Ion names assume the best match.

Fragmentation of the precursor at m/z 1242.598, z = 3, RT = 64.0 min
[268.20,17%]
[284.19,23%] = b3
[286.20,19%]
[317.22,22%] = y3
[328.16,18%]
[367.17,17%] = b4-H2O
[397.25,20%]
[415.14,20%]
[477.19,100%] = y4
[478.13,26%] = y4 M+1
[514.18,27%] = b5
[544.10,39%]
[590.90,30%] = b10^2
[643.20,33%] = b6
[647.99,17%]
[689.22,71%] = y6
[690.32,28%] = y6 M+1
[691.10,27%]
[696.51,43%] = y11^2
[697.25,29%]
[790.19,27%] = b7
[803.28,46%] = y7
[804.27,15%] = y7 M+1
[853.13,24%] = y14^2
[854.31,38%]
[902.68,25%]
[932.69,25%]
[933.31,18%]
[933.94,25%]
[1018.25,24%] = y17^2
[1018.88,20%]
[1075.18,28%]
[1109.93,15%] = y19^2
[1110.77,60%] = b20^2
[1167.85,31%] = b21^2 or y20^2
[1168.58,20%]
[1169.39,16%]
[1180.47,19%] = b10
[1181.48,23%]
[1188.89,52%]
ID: VPSTEEM(+15.99)YNIIVDALAVC(+57.02)PTDRFWVNPDC(+57.02)GLK
Estimated confidence: 0.99
Modifications: oxidation on M7, carbamidomethylation on C18 and carbamidomethylation on C29; Chemical formula: C164H253N41O52S3; Monoisotopic mass: 3724.7575 Da; Share of listed intensity explained: 58%; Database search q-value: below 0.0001; Protein's organism: Bacillus subtilis; Measured neutral mass: 3724.772 Da; Order not fixed by the main ion series: V1-S3, T4-E5, Y8-I10, I11-D13, A14-L15, A16-C18, P19-T20, R22-V25, P27-D28, G30-K32

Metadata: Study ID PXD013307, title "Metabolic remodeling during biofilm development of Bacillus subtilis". The sample comes from Bacillus subtilis subsp. subtilis NCIB 3610 = ATCC 6051 = DSM 10. Experimental condition: strain: NCIB 3610; material: pellicle biofilm cells; time: 28 h. Digest: trypsin. The technique used to fragment the peptides was HCD. Low-resolution MS/MS; allow 0.5 m/z on fragment masses.